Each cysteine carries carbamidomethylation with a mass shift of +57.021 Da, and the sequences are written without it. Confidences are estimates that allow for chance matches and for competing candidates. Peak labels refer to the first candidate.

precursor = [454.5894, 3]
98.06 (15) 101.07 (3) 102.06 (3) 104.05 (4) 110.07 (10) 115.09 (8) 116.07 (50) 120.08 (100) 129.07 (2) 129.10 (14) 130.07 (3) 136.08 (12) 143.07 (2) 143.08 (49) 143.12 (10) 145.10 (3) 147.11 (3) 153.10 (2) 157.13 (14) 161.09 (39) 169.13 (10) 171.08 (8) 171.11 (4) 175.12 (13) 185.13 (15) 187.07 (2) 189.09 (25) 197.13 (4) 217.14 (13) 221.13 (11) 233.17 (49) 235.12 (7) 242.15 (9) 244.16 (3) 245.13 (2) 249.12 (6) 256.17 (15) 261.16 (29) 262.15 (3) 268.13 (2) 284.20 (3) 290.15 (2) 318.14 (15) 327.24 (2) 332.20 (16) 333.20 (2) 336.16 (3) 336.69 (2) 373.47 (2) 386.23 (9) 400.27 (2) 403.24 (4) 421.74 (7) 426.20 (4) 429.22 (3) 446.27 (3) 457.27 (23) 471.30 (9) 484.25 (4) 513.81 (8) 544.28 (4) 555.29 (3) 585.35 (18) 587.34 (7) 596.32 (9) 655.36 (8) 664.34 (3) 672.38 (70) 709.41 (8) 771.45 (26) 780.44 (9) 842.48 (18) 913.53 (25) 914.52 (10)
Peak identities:
* 147.11 = y1 +K
* 244.16 = y2 +P
* 400.27 = y3 +R
* 471.30 = y4 +A
* 585.35 = y5 +N
* 672.38 = y6 +S
* 336.69 = y6²⁺
* 771.45 = y7 +V
* 386.23 = y7²⁺
* 842.48 = y8 +A
* 421.74 = y8²⁺
* 913.53 = y9 +A
* 457.27 = y9²⁺
* 513.81 = y10²⁺ +L
* 587.34 = y11²⁺ +F
* 189.09 = b2 +ST
* 336.16 = b3 +F
* 129.10 = y1-H2O
* 655.36 = y6-NH3
* 171.08 = b2-H2O
* 318.14 = b3-H2O
* 161.09 = a2
* 115.09 = internal-AA-CO
* 143.08 = internal-AA
* 143.12 = internal-AV-CO
* 157.13 = internal-LA-CO
* 171.11 = internal-AV
* 185.13 = internal-LA
* 221.13 = internal-TF-CO
* 233.17 = internal-FL-CO
* 242.15 = internal-AAV
* 249.12 = internal-TF
* 256.17 = internal-LAA
* 261.16 = internal-FL
* 332.20 = internal-FLA
* 403.24 = internal-FLAA
* 429.22 = internal-SNAR
* 120.08 = imm F
Hits: {"STFLAAVSNARPK": "confident, 99%"}
Modified residues: none
Calculated mass: 1360.7463 Da
Matched intensity: 75%
Protein's organism: Paracoccus denitrificans
Neutral mass: 1360.746 Da

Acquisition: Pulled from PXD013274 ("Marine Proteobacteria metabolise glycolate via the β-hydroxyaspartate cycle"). Sample organism: Paracoccus denitrificans PD1222. Sample details: strain: PD1222; material: cells; time: mid-exponential phase; extract: SDS lysate, tryptic peptides (SP3). Proteins were subjected to digestion with trypsin. Mass spectrometer used: Q Exactive.